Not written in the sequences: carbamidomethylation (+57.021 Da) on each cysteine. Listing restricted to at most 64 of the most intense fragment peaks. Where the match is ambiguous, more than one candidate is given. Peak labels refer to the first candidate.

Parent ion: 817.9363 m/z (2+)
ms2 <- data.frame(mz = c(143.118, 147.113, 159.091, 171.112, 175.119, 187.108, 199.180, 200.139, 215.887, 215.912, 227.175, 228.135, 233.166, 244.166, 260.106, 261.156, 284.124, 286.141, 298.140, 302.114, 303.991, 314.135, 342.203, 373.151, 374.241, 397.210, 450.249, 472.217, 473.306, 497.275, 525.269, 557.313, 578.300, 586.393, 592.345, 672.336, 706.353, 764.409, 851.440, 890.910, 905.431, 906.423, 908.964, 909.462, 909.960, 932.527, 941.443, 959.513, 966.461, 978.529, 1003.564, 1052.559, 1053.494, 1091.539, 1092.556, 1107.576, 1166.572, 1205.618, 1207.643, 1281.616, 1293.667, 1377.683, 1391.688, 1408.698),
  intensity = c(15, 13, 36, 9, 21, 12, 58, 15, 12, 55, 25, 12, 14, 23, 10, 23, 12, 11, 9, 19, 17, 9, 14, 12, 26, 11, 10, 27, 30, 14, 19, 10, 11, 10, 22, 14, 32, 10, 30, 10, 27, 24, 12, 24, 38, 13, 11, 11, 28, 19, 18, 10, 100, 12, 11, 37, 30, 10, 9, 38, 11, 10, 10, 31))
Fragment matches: 147.113: y1 | 261.156: y2 | 374.241: y3 | 473.306: y4 | 586.393: y5 | 978.529: y8 | 1107.576: y9 | 1293.667: y11 | 1408.698: y12 | 227.175: b2 | 342.203: b3 | 199.180: a2
Proposed sequence: ILDSVEDNYIVLNK
ID confidence: secure, 99%
Mods: none
Chemical formula: C73H119N17O25
Theoretical neutral mass: 1633.8563 Da
Error: +1.1 ppm
Cleavages seen: 9 of 13
Source protein: Tyrosine-protein kinase receptor (INSR, F1MV64)
Protein positions: 163-176

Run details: Taxon: Bos taurus. Experimental condition: material: testes parenchyma. The digest was prepared with trypsin. The peptide ions were fragmented by HCD; the mass spectrometer was Q Exactive.